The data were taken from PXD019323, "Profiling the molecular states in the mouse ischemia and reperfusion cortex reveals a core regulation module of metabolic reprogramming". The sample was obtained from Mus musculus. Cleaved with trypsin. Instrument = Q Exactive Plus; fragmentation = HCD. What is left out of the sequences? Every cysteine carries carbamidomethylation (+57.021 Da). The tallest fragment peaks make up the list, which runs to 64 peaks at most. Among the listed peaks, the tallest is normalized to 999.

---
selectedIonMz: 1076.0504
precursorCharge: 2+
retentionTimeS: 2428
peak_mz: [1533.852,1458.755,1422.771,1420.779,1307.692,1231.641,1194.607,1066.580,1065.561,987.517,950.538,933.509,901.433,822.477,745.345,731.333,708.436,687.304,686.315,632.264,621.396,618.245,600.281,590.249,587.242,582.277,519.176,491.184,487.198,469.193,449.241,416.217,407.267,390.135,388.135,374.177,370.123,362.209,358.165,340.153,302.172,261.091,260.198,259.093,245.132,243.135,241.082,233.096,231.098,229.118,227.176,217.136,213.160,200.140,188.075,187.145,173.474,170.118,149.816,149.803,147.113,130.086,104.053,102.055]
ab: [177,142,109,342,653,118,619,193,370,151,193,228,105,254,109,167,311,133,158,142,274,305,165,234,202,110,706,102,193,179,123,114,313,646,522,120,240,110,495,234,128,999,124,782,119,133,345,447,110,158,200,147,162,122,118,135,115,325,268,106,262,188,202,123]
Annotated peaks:
147.11  y_1 +K
260.20  y_2 +I
407.27  y_3 +F
621.40  y_4 +K(hib)
708.44  y_5 +S
822.48  y_6 +N
950.54  y_7 +Q
1065.56  y_8 +D
1194.61  y_9 +E
1307.69  y_10 +L
1420.78  y_11 +L
1533.85  y_12 +L
261.09  b_2 +ME
390.14  b_3 +E
519.18  b_4 +E
618.25  b_5 +V
731.33  b_6 +L
130.09  y_1-NH3
933.51  y_7-NH3
233.10  a_2
491.18  a_4
590.25  a_5
213.16  internal-VL
227.18  internal-LL
229.12  internal-EV
231.10  internal-EE-CO
241.08  internal-EE-H2O
243.14  internal-LE
259.09  internal-EE
302.17  internal-SK(hib)
340.15  internal-EEV-H2O
358.17  internal-EEV
362.21  internal-K(hib)F
388.14  internal-EEE
416.22  internal-NSK(hib)
449.24  internal-SK(hib)F
102.06  E immonium
104.05  M immonium
Ranking: {"MEEEVLLLEDQNSK(hib)FIK": 0.90}
Modifications: hydroxyisobutyrylation on K14
Molecular formula: C95H155N21O33S
Calculated monoisotopic mass: 2150.0817 Da
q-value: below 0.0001
Observed mass: 2150.086 Da
Residues the ladder does not order: M1-E2